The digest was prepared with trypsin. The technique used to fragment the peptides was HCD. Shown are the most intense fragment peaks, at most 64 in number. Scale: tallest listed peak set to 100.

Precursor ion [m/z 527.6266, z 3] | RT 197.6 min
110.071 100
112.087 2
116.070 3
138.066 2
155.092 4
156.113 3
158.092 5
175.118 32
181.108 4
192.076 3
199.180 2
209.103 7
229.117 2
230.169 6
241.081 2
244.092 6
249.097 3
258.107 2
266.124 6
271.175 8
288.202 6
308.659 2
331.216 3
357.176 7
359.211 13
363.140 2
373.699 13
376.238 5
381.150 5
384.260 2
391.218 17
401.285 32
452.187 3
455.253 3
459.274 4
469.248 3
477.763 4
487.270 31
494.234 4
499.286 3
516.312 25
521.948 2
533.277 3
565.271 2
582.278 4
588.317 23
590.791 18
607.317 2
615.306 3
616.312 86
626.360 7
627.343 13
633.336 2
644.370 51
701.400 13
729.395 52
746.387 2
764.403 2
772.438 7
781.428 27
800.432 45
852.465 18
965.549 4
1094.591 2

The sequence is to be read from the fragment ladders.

Charge 3+ and m/z 527.6266 put the neutral mass of the precursor at 1579.858 Da.

y ions read from the C-terminal end; the starting point is water plus a proton (19.018):
y1 175.118: +156.100 = R
y2 288.202: +113.084 = L/I
y3 401.285: +113.083 = L/I
y4 516.312: +115.027 = D
y5 644.370: +128.058 = Q
y6 781.428: +137.058 = H
y7 852.465: +71.037 = A
y8 965.549: +113.084 = L/I
y9 1094.591: +129.042 = E
From the last y ion to the intact peptide (MH+): 486.27 = a gap that fits A + W, or E + Q, after taking off the terminal +229.16 (order open)

The b ladder begins at 1.007 (a proton) and is read from the N-terminus:
b1 359.211: +358.204 = E with the terminal +229.16
b2 487.270: +128.059 = Q
b3 616.312: +129.042 = E
b4 729.395: +113.083 = L/I
b5 800.432: +71.037 = A

The matched peptide reads [+229.1629]-EQELAHQDIIR and has a calculated mass of 1579.852 Da. Telling L from I takes more than these masses.

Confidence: secure
Fragment annotation: 175.12 [y1] | 288.20 [y2] | 401.29 [y3] | 516.31 [y4] | 644.37 [y5] | 781.43 [y6] | 391.22 [y6^2+] | 852.47 [y7] | 965.55 [y8] | 1094.59 [y9] | 359.21 [b1] | 487.27 [b2] | 616.31 [b3] | 729.40 [b4] | 800.43 [b5] | 469.25 [b6^2+] | 533.28 [b7^2+] | 590.79 [b8^2+] | 158.09 [y1-NH3] | 271.18 [y2-NH3] | 384.26 [y3-NH3] | 499.29 [y4-NH3] | 626.36 [y5-H2O] | 627.34 [y5-NH3] | 764.40 [y6-NH3] | 582.28 [b8-NH3^2+] | 331.22 [a1] | 459.27 [a2] | 588.32 [a3] | 701.40 [a4] | 772.44 [a5] | 521.95 [parent-NH3^3+] | 181.11 [int. AH-CO] | 209.10 [int. AH] | 229.12 [int. DI] | 244.09 [int. QD] | 258.11 [int. QE] | 266.12 [int. HQ] | 357.18 [int. QDI] | 381.15 [int. HQD] | 452.19 [int. AHQD] | 494.23 [int. HQDI] | 110.07 [immonium H] | 112.09 [immonium R-NH3] | 230.17 [whole tag]